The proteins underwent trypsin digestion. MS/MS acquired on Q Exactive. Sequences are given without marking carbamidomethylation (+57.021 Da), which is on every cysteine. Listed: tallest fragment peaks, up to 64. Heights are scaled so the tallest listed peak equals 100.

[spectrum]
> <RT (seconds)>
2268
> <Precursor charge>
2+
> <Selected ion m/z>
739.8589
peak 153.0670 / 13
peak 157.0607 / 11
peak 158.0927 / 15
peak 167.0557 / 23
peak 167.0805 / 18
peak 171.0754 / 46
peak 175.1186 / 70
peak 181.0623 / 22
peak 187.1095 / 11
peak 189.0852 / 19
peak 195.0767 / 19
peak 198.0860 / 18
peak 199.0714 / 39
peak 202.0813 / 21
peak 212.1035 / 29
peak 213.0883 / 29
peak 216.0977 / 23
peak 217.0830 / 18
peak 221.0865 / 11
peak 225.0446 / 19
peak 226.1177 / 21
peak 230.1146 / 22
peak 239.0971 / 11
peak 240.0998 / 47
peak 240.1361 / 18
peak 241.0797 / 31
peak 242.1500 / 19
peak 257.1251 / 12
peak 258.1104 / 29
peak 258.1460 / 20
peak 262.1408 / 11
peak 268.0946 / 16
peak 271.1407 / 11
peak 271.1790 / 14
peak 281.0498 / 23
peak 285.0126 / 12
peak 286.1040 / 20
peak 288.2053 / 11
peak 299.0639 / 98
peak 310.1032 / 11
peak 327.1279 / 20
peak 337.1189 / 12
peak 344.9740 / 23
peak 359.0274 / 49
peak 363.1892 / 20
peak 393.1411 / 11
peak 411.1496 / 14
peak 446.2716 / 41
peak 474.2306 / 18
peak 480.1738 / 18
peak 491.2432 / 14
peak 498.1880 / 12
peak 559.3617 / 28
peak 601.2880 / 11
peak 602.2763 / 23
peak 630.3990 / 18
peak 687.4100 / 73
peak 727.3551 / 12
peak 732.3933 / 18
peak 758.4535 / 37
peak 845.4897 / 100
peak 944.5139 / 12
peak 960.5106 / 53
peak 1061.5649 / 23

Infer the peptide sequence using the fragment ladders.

Taking the precursor at m/z 739.8589 with its charge of 2+, we get a neutral mass of 1477.703 Da.

Start at 19.018 (water plus a proton) and follow the y series from the C-terminus:
y1 175.1186: +156.1008 = R
y2 288.2053: +113.0867 = L/I
y4 446.2716: +158.0663 = a gap that may be A + S, or G + T (this step gives no order)
y5 559.3617: +113.0901 = L/I
y6 630.3990: +71.0373 = A
y7 687.4100: +57.0110 = G
y8 758.4535: +71.0435 = A
y9 845.4897: +87.0362 = S
y10 960.5106: +115.0209 = D
y11 1061.5649: +101.0543 = T
Mass difference, last y ion to MH+: 417.15 = a gap of unknown composition

These singly charged ions give only part of the sequence: <gap 417.15>TDSAGAL<gap 158.0663>LR. L = Leu or Ile.

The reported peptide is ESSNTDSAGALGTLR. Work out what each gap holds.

417.15: ESSN, 417.150 by calculation
158.0663: GT, 158.069 by calculation
Peptide mass: 1477.701 Da (calculated).

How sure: 0.99
Interpreted peaks: {"y1": 175.1186, "y2": 288.2053, "y4": 446.2716, "y5": 559.3617, "y6": 630.3990, "y7": 687.4100, "y8": 758.4535, "y9": 845.4897, "y10": 960.5106, "y11": 1061.5649, "b2": 217.0830, "y1-NH3": 158.0927, "y2-NH3": 271.1790, "b2-H2O": 199.0714, "b3-H2O": 286.1040, "a2": 189.0852, "internal SAG": 216.0977, "internal GAL": 242.1500}